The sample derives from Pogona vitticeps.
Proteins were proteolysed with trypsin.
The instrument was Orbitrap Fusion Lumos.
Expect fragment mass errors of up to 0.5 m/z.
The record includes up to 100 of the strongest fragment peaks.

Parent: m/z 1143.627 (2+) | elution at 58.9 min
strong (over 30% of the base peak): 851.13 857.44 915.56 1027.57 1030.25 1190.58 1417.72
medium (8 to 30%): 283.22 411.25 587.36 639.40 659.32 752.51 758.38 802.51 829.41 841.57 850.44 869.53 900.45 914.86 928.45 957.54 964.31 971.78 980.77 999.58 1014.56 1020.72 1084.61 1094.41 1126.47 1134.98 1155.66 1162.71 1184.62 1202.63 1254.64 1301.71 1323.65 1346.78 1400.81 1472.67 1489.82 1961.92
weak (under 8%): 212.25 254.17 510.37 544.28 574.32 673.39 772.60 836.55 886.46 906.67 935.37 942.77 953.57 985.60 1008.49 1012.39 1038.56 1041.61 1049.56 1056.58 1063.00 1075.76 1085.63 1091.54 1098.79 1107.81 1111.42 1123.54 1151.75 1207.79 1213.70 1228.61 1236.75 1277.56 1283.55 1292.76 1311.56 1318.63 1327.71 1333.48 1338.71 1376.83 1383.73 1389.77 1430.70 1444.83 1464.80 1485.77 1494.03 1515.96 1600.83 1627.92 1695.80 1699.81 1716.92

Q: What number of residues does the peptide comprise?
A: Length: 21 residues.

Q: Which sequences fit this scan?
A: VKPPEGYDVVAVYPNAKVELV
Assignment confidence: 0.99

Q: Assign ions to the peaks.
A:
m/z 587.36: y5
m/z 869.53: y8 +PNA
m/z 1202.63: y11 +AVY
m/z 1301.71: y12 +V
m/z 1400.81: y13 +V
m/z 1515.96: y14 +D
m/z 1961.92: y18
m/z 1030.25: y19^2 +P
m/z 1094.41: y20^2 +K
m/z 886.46: b8
m/z 985.60: b9 +V
m/z 1084.61: b10 +V
m/z 1155.66: b11 +A
m/z 1254.64: b12 +V
m/z 1417.72: b13 +Y
m/z 1699.81: b16 +PNA
m/z 850.44: b16^2
m/z 1014.56: y9-H2O
m/z 1184.62: y11-H2O
m/z 1383.73: y13-NH3
m/z 1236.75: b12-H2O
m/z 957.54: a9
m/z 1056.58: a10
m/z 1389.77: a13
m/z 1600.83: a15
m/z 758.38: y14^2 or b14^2
m/z 1085.63: b10 13C

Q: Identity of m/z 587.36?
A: The peak at m/z 587.36 is the ion y5, which here means the last 5 residues (KVELV), charge 1+.

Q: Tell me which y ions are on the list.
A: y5, y8, y11, y12, y13, y14, y18, y19 and y20.

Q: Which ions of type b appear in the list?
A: b8, b9, b10, b11, b12, b13 and b16.